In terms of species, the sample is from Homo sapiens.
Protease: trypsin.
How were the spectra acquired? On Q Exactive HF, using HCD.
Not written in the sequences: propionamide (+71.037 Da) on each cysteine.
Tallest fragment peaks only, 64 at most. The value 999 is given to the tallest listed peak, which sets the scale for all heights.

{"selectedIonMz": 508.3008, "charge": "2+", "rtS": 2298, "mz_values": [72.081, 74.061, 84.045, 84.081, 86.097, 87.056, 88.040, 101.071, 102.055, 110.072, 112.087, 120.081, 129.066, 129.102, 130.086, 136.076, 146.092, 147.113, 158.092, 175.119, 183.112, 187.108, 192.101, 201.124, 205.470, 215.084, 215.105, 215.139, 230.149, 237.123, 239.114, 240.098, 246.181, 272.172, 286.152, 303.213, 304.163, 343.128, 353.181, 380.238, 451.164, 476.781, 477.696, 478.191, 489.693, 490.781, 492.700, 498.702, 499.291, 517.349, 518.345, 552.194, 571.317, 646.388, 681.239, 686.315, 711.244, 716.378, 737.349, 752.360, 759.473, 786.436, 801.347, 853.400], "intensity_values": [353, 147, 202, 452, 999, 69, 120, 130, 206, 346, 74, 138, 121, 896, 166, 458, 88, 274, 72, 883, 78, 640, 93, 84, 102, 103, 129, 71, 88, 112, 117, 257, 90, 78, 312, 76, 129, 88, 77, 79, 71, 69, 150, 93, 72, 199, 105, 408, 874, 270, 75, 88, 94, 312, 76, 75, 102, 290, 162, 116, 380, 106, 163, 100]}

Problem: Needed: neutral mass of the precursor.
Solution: M = (m/z − 1.00728) × 2 = 1014.587 Da.

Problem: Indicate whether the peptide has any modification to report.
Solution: No reportable modification.

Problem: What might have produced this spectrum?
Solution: QQLETLKR
Match confidence: confident

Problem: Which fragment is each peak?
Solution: {"y1": 175.119, "y2": 303.213, "y4": 517.349, "y5": 646.388, "y6": 759.473, "y6^2+": 380.238, "y1-NH3": 158.092, "b2-H2O": 239.114, "b2-NH3": 240.098, "b3-NH3": 353.181, "a1": 101.071, "precursor-H2O^2+": 499.291, "imm. T": 74.061, "imm. E-H2O": 84.045, "imm. K-NH3": 84.081, "imm. L/I": 86.097, "imm. E": 102.055, "imm. R-NH3": 112.087}

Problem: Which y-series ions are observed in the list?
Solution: y1, y2, y4, y5 and y6.

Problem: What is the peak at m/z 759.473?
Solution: For m/z 759.473, the assignment is y6: the last 6 residues (LETLKR), charge 1+.

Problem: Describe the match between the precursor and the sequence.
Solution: A theoretical m/z of 508.2984 puts the error at +4.8 ppm.